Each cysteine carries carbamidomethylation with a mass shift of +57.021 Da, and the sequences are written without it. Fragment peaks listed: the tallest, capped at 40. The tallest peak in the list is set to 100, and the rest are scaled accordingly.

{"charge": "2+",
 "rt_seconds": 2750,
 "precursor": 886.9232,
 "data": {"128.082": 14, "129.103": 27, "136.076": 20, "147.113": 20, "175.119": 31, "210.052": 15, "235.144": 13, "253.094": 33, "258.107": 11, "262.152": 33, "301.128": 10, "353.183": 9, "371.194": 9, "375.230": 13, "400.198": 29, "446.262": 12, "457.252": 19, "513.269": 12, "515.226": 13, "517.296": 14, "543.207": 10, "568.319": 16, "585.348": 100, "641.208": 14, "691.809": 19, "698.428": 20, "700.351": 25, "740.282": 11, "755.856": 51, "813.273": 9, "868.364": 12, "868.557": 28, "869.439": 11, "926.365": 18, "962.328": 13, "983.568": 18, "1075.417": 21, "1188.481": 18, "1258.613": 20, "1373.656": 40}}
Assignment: VYHDCDDGIIPGQRK (99%)
Formula: C75H117N23O25S
Intensity explained: 58%
Cleavages seen: 8 of 14
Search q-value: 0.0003
From protein: Transthyretin-like family protein (ttr-51, O62289)
Species: Caenorhabditis elegans
Measured neutral mass: 1771.832 Da
Order not shown by the fragments: V1-Y2, C5-D6, D7-G8, P11-R14
Explained peaks: 129.103 [y1-H2O], 136.076 [Y immonium], 147.113 [y1], 235.144 [a2], 253.094 [internal HD], 301.128 [internal YH], 400.198 [b3], 515.226 [b4], 568.319 [y5-NH3], 585.348 [y5], 698.428 [y6], 755.856 [y13++], 962.328 [b8], 983.568 [y9], 1075.417 [b9], 1188.481 [b10], 1258.613 [y11], 1373.656 [y12]

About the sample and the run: The study covers Caenorhabditis elegans and Homo sapiens. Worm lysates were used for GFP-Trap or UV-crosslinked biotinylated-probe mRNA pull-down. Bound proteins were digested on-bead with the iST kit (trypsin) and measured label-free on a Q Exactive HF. Digestion enzyme: trypsin. Instrument: Q Exactive HF (fragmentation by HCD).